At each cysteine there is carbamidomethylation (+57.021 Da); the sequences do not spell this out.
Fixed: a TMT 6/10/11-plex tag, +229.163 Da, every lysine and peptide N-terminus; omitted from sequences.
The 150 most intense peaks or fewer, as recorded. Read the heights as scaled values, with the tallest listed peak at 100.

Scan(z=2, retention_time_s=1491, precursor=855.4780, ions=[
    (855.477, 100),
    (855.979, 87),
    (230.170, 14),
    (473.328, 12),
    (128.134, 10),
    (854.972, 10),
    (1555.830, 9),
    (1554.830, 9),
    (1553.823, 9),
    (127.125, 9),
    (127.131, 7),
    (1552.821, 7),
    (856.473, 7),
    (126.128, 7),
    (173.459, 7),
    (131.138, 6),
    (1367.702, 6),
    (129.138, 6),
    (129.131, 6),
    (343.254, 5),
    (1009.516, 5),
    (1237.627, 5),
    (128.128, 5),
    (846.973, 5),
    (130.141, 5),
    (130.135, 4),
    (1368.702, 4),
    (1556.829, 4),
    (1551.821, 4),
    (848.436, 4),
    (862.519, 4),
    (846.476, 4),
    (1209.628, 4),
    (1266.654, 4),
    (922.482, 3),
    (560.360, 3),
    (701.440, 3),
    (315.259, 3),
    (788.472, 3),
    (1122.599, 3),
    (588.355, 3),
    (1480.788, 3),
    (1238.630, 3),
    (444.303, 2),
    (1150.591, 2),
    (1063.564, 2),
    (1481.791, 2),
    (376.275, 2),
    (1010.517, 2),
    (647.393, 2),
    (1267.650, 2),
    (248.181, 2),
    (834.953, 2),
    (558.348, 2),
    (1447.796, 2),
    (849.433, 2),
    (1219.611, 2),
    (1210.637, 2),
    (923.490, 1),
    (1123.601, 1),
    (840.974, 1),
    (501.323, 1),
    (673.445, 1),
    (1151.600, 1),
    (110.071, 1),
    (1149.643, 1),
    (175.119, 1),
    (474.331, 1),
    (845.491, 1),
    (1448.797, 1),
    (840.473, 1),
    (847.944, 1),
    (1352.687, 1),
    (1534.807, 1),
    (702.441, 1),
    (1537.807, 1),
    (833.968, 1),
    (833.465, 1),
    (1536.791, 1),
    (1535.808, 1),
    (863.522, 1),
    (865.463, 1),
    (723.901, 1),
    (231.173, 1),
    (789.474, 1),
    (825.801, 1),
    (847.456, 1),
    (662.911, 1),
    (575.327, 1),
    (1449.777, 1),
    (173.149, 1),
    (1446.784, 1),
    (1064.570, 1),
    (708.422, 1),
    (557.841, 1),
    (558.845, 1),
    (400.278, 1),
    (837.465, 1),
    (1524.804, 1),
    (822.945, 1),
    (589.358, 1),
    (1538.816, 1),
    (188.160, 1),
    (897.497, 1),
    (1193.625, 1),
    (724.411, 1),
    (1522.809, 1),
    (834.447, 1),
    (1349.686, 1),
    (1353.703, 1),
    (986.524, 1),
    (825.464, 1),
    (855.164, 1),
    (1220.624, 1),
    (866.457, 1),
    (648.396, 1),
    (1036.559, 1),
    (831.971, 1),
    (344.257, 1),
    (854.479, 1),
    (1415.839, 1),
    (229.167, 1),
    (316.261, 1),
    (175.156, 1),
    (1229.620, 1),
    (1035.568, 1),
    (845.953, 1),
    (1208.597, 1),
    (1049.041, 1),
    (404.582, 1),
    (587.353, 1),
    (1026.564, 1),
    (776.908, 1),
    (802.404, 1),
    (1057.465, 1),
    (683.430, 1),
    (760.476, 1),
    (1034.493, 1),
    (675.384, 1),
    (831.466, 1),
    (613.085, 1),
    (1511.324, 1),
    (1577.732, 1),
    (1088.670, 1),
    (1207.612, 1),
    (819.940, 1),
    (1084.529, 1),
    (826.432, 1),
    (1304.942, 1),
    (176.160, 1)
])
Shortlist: {"LTGSLSGW[Dioxidation]SSPK": 0.90}
Modified residues: dioxidation on W8
Calculated mass: 1708.9401 Da
Matched intensity: 75%
Cleavages seen: 11 of 11
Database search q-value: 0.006
Species: Homo sapiens
Observed mass: 1708.941 Da
Residues whose order the peaks leave open: none
Annotated peaks:
126.128,tag reporter
127.125,tag reporter
127.131,tag reporter
128.128,tag reporter
128.134,tag reporter
129.131,tag reporter
129.138,tag reporter
130.135,tag reporter
130.141,tag reporter
131.138,tag reporter
230.170,tag ion
231.173,tag ion 13C
315.259,a1
316.261,a1 13C
343.254,b1
344.257,b1 13C
376.275,y1
444.303,b2
473.328,y2
474.331,y2 13C
501.323,b3
560.360,y3
588.355,b4
589.358,b4 13C
647.393,y4
648.396,y4 13C
673.445,a5
683.430,b5-H2O
701.440,b5
702.441,b5 13C
760.476,a6
788.472,b6
789.474,b6 13C
845.491,b7
846.476,precursor-H2O++
846.973,precursor-H2O++ 13C
847.456,y5-H2O
848.436,y5-NH3
849.433,y5-NH3 13C
855.477,precursor++
855.979,precursor++ 13C
865.463,y5
922.482,y6
923.490,y6 13C
1009.516,y7
1010.517,y7 13C
1035.568,a8
1063.564,b8
1064.570,b8 13C
1122.599,y8
1123.601,y8 13C
1150.591,b9
1151.600,b9 13C
1209.628,y9
1210.637,y9 13C
1219.611,b10-H2O
1220.624,b10-H2O 13C
1237.627,b10
1238.630,b10 13C
1266.654,y10
1267.650,y10 13C
1349.686,y11-H2O
1367.702,y11
1368.702,y11 13C

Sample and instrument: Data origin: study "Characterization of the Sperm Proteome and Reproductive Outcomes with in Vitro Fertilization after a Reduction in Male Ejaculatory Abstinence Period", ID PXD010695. The sample was taken from Homo sapiens. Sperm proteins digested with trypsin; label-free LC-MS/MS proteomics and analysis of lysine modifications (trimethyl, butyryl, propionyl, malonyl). Sample conditions: material: sperm from semen; clinical group: normal. Digestion: trypsin. The peptide ions were fragmented by HCD; the mass spectrometer was Orbitrap Fusion.